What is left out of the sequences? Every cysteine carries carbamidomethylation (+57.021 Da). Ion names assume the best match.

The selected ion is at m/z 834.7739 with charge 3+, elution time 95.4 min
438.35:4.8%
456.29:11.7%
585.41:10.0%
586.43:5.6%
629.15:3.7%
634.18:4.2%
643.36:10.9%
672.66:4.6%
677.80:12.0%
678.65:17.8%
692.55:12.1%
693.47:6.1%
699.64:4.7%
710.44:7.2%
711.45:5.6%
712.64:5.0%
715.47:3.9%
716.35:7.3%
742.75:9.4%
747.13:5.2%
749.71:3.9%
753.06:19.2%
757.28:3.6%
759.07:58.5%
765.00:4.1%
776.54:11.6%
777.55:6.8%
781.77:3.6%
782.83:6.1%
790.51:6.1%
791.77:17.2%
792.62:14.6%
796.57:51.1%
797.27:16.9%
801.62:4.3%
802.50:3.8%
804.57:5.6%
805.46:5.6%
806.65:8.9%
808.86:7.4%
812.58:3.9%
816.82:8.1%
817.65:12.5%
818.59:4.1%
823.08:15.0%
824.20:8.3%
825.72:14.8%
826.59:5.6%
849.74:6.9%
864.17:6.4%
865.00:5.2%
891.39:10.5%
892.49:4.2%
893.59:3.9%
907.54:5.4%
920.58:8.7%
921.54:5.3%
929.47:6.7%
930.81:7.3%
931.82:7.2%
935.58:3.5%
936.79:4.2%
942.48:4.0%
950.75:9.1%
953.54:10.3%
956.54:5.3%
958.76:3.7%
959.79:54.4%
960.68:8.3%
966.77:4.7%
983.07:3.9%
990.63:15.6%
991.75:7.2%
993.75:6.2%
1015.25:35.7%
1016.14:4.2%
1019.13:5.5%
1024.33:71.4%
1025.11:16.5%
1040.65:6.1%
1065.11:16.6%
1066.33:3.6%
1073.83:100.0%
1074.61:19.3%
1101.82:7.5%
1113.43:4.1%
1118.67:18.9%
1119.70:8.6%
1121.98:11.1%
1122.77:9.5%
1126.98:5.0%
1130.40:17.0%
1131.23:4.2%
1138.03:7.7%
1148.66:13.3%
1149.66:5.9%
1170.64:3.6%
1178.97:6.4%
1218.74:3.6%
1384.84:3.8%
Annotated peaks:
- b4-H2O+, 438.35
- b4+, 456.29
- b5+, 585.41
- b11++, 643.36
- y20+++, 759.07
- y7+, 776.54
- y7+ iso1, 777.55
- y21+++, 796.57
- b14++, 806.65
- b16++, 907.54
- b8+, 920.58
- b8+ iso1, 921.54
- y17-H2O++, 950.75
- y17++, 959.79
- y9+, 990.63
- y9+ iso1, 991.75
- y18++, 1024.33
- y19++, 1073.83
- y10+, 1118.67
- y10+ iso1, 1119.70
- b10+, 1148.66
- b10+ iso1, 1149.66
- b12+, 1384.84
Sequence: DLKVEGYDLDHVKVDSTLQSLK
Confidence: 99%
Alternative assignments: nothing close
Molecular formula: C110H180N28O38
Theoretical neutral mass: 2501.3013 Da
Source protein: Septation ring formation regulator EzrA (ezrA, A6QHQ1)
Species: Staphylococcus aureus
Precursor neutral mass: 2501.300 Da
Stretches of unproven order: G6-D8, L9-D10, T17-K22

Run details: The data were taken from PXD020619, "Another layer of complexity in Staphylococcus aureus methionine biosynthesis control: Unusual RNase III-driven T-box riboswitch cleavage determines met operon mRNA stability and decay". This one is from Staphylococcus aureus subsp. aureus str. Newman. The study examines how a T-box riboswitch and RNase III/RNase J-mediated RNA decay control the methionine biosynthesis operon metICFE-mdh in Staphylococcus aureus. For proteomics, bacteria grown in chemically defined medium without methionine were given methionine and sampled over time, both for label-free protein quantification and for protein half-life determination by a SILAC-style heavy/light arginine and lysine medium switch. The sample: strain: Newman; material: cells; medium: chemically defined medium without methionine; treatment: methionine addition after methionine deprivation; dose: 10 mM methionine; time: 240 min after methionine addition; method: Orbitrap Elite, label-free. Digested with trypsin. The fragmentation method was CID. Fragment tolerance: 0.5 m/z.